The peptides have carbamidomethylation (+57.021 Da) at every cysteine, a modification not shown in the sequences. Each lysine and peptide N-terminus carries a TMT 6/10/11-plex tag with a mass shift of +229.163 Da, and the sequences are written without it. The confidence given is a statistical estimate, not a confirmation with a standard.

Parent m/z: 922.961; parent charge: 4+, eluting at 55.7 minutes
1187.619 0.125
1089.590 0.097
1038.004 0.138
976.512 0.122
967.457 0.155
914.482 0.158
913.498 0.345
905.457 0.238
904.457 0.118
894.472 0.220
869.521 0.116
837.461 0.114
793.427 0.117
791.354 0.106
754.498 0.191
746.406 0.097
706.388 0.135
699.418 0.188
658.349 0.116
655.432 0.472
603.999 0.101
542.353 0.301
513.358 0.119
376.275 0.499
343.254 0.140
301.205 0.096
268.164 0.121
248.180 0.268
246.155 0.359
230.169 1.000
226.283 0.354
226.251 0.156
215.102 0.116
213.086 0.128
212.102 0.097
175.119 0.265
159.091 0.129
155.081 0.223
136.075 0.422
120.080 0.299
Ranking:
- ALGALVDSCAPGLCPDWDSWDASKPVTN[+0.9840]AR (fairly confident)
PTMs: deamidation on N28
Formula: C155[13C]8H252N40[15N]2O51S2
Intensity explained: 40%
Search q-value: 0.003
Source protein: Filamin-A (FLNA, P21333)
Location: 197-226
Protein's organism: Homo sapiens
Fragment assignments: 159.091 is immonium W, 175.119 is y1, 230.169 is intact tag, 246.155 is y2, 268.164 is PGL internal, 301.205 is b1, 542.353 is b4, 655.432 is b5, 658.349 is y6, 754.498 is b6, 869.521 is b7, 1038.004 is y16++, 1187.619 is b10

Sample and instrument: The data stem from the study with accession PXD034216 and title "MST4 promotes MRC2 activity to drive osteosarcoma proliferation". Sample: Homo sapiens. Experimental condition: strain: SaOS-2; material: osteosarcoma cells; tmt mix: MST4 overexpression and empty vector control, three replicates each. Proteins were cut into peptides with trypsin. Instrument = Orbitrap Fusion; fragmentation = HCD.